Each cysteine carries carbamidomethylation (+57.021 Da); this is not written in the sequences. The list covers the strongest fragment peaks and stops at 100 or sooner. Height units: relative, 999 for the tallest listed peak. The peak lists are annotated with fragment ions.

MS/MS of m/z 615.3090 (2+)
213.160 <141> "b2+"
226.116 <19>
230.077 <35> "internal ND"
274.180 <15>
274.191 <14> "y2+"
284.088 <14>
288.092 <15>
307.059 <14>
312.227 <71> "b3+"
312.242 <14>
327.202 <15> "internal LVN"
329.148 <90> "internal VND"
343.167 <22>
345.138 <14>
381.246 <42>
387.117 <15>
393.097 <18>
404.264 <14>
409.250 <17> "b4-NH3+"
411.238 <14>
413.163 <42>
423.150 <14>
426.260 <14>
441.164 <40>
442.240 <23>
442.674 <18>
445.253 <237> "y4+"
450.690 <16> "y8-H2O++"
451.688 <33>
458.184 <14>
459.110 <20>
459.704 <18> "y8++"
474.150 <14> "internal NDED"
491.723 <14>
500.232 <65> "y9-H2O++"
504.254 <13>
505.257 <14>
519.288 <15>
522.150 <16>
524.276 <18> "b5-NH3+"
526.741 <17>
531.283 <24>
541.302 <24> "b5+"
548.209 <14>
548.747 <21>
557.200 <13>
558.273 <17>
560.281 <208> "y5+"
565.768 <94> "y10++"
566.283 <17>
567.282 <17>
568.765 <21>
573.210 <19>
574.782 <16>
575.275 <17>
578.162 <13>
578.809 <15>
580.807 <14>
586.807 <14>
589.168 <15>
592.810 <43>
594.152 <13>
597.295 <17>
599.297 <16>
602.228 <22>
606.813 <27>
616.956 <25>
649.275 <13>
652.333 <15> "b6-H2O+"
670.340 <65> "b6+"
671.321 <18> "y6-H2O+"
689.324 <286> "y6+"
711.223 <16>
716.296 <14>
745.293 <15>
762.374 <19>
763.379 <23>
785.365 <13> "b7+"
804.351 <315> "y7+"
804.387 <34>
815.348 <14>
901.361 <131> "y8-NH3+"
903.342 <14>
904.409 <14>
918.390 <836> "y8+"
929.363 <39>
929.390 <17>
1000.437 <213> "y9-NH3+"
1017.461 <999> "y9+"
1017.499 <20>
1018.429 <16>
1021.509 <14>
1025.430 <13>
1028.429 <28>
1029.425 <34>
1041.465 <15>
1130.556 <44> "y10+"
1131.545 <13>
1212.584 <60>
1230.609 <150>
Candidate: VLVNDEDGNVR, 0.99
Chemical formula: C50H84N16O20; Calculated monoisotopic mass: 1228.6048 Da; Intensity explained: 72%; Cleavages seen: 8 of 10; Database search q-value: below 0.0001; Protein match: Glycine--tRNA ligase beta subunit (glyS, Q57EW1); Neutral mass: 1228.603 Da

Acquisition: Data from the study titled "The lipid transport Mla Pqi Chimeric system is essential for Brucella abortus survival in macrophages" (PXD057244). The analysed material came from Brucella abortus. The sample: material: cell lysate; extract: Strep-tag affinity pull-down of MpcA (MagStrep XT beads). Protein digestion was performed with trypsin. The experiment used timsTOF Pro as its mass spectrometer.